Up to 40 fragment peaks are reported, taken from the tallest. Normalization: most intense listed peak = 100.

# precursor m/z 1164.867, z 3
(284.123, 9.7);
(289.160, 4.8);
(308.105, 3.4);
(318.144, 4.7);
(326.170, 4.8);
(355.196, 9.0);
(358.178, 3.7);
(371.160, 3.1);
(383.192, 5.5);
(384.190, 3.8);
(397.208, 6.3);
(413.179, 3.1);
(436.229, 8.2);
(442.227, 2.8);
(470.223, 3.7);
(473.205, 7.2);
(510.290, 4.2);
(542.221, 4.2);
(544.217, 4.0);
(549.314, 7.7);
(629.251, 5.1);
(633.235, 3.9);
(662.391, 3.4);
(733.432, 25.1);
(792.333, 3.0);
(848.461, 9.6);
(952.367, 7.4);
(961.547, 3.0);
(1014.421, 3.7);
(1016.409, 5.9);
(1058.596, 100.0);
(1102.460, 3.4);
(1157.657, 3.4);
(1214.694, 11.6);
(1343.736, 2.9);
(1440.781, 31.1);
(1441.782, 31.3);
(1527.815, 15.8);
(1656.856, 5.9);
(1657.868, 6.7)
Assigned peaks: 289.160 [y3], 436.229 [y4], 549.314 [y5], 662.391 [y6], 733.432 [y7], 848.461 [y8], 961.547 [y9], 1058.596 [y10], 1157.657 [y11], 1214.694 [y12], 1343.736 [y13], 1440.781 [y14], 1527.815 [y15], 1656.856 [y16], 308.105 [b2], 792.333 [b7], 952.367 [b8], 284.123 [int. PEG], 326.170 [int. PID], 358.178 [int. PIM(+15.99)], 383.192 [int. PEGV], 384.190 [int. PASQ], 397.208 [int. PIDA], 413.179 [int. PEW], 473.205 [int. PIM(+15.99)D], 510.290 [int. PIDAI], 542.221 [int. PEWE], 544.217 [int. PASQC(+57.02)], 629.251 [int. PEWES], 1441.782 [y14 M+1], 1657.868 [y16 M+1]
Proposed sequence: FC(+57.02)TPASQC(+57.02)PIM(+15.99)DPEWESPEGVPIDAIIFGGR - very strong
Mods: carbamidomethylation on C2, carbamidomethylation on C8 and oxidation on M11
Formula: C154H230N38O49S3
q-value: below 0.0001
Protein: phosphoenolpyruvate carboxykinase (GTP) (MEDL_62346, A0A8S3VAP4)
Position in protein: 441-471
Protein's organism: Mytilus edulis
Measured neutral mass: 3491.579 Da

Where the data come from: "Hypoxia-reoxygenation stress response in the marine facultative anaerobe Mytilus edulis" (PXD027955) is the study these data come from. Source organism: Mytilus edulis. The sample: material: digestive gland mitochondria; extract: phosphoprotein enrichment; treatment: normoxic control. The peptides result from digestion with trypsin. Measurements were performed with Q Exactive as the instrument.